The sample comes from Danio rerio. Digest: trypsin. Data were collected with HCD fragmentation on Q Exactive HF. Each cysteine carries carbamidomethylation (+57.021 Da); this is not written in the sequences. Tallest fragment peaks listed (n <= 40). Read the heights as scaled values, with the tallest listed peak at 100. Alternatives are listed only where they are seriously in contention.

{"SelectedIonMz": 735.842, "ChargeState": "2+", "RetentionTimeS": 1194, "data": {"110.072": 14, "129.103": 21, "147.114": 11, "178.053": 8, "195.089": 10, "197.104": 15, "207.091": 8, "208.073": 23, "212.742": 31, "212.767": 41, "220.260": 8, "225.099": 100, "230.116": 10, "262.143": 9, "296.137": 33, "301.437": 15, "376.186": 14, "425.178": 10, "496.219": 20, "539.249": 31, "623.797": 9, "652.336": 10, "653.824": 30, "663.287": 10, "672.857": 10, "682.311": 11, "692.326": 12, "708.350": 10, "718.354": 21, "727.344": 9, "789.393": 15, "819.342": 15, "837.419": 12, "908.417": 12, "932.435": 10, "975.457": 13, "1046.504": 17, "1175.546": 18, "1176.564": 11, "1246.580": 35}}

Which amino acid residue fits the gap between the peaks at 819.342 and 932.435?
A gap of 113.093 fits leucine or isoleucine (L/I), residue mass 113.084.

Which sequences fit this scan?
SHAEAWHIYNDK - 0.99

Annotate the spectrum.
mz,ion
110.072,imm H
129.103,y1-18
147.114,y1
197.104,a2
207.091,b2-18
225.099,b2
262.143,y2
296.137,b3
376.186,y3
425.178,b4
496.219,b5
539.249,y4
623.797,y10(2+)
652.336,y5
692.326,y11(2+)
789.393,y6
819.342,b7
932.435,b8
975.457,y7
1046.504,y8
1175.546,y9
1246.580,y10

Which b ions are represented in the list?
b2, b3, b4, b5, b7 and b8.

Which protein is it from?
Lactase (LOC559107, F1Q8B5), residues 543 to 554; it is shared, with other genes numbering 1.

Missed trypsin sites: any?
Zero.

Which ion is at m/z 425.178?
Identity of m/z 425.178: b4 - the first 4 residues (SHAE), charge 1+.